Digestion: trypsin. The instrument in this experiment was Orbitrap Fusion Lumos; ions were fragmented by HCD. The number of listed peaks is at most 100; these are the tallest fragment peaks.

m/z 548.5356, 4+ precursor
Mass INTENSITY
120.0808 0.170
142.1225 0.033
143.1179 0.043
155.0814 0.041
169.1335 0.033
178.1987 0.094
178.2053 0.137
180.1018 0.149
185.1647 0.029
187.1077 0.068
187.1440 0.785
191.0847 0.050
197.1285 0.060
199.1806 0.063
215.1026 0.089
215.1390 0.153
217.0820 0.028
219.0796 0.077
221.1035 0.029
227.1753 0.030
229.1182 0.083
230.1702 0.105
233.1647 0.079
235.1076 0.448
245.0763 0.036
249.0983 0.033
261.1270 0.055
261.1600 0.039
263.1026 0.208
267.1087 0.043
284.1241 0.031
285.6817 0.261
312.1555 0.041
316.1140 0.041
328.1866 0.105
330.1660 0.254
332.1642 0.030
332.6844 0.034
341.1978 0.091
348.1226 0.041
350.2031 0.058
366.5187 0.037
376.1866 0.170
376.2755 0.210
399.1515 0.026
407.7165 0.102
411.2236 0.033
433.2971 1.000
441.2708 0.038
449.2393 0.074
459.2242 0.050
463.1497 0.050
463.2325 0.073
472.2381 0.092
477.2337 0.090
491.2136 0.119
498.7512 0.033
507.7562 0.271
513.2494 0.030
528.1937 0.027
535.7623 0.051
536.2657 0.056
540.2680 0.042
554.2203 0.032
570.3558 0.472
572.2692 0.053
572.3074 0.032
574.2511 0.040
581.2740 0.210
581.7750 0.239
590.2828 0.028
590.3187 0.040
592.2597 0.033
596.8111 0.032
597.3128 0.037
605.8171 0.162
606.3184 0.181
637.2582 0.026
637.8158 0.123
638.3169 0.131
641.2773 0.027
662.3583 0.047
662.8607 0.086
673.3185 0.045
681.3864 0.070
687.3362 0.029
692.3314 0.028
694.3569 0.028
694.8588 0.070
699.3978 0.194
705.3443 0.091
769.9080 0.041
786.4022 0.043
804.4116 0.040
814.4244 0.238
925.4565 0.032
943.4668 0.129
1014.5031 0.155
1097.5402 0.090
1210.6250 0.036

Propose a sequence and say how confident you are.
1. TLDFIDVLLM(+15.99)AEDEHGK(+229.16), probability 0.99

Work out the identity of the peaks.
120.0808 F immonium; 187.1077 int. DV-CO; 187.1440 a2; 191.0847 int. M(+15.99)A-CO; 197.1285 b2-H2O; 199.1806 int. LL-CO; 215.1026 int. DV; 215.1390 b2; 217.0820 int. ED-CO; 219.0796 int. M(+15.99)A; 227.1753 int. LL; 229.1182 int. LD; 230.1702 intact tag; 233.1647 int. FI-CO; 235.1076 int. DF-CO; 245.0763 int. ED; 249.0983 int. EH-H2O; 261.1270 int. LM(+15.99); 261.1600 int. FI; 263.1026 int. DF; 267.1087 int. EH; 285.6817 y3++; 312.1555 b3-H2O; 316.1140 int. AED; 328.1866 int. IDV; 330.1660 b3; 332.1642 int. LM(+15.99)A; 341.1978 y4-H2O++; 348.1226 int. M(+15.99)AE; 350.2031 y4++; 376.1866 int. LDF; 376.2755 y1; 407.7165 y5++; 433.2971 y2; 441.2708 int. IDVL; 449.2393 a4; 459.2242 b4-H2O; 463.1497 int. M(+15.99)AED; 472.2381 y6++; 477.2337 b4; 491.2136 int. DFID; 498.7512 y7-H2O++; 507.7562 y7++; 570.3558 y3; 572.2692 y8-H2O++; 581.2740 y8++; 581.7750 y8++ isotope; 590.3187 b5; 605.8171 y9-CH4SO++; 606.3184 y9-CH4SO++ isotope; 637.8158 y9++; 638.3169 y9++ isotope; 662.3583 y10-CH4SO++; 681.3864 y4-H2O; 687.3362 b6-H2O; 694.3569 y10++; 699.3978 y4; 705.3443 b6; 786.4022 b7-H2O; 804.4116 b7; 814.4244 y5; 925.4565 y6-H2O; 943.4668 y6; 1014.5031 y7; 1097.5402 y8-CH4SO; 1210.6250 y9-CH4SO

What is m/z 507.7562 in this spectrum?
Peak m/z 507.7562 -> y7++: the last 7 residues (AEDEHGK), charge 2+.

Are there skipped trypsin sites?
Zero missed sites.

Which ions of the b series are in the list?
b2, b3, b4, b5, b6 and b7.

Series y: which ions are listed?
y1, y2, y3, y4, y5, y6, y7, y8, y9 and y10.